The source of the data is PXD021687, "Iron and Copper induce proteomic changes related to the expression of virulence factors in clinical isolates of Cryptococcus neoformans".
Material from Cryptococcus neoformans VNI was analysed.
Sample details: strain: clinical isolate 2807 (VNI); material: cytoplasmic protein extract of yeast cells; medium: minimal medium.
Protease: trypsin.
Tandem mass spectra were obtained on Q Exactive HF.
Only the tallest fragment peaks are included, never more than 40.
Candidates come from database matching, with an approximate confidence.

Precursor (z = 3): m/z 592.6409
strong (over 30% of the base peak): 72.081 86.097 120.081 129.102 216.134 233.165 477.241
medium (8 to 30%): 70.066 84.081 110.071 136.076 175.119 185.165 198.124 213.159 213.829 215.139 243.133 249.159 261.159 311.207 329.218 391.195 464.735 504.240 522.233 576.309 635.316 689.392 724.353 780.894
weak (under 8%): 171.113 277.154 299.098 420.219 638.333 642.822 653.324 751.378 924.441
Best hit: SKLYNLEHGVLTMDR (confidence 99%)
Modifications: none | Formula: C77H126N22O24S | Monoisotopic mass: 1774.9036 Da | Error: -1.5 ppm | Backbone bonds with an ion: 7 of 14 | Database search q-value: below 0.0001 | Taxon: Cryptococcus neoformans | Observed mass: 1774.901 Da | Order taken from the database: S1-K2, N5-E7, H8-V10, T12-D14
Fragment matches: 175.119 y1; 522.233 y4; 635.316 y5; 464.735 y8++; 642.822 y11++; 724.353 y12++; 780.894 y13++; 216.134 b2; 329.218 b3; 198.124 b2-H2O; 311.207 b3-H2O; 185.165 internal VL-CO; 213.159 internal VL; 215.139 internal LT; 243.133 internal LE; 249.159 internal LY-CO; 277.154 internal LY; 391.195 internal LYN; 72.081 imm V; 84.081 imm K-NH3; 86.097 imm L/I; 110.071 imm H; 136.076 imm Y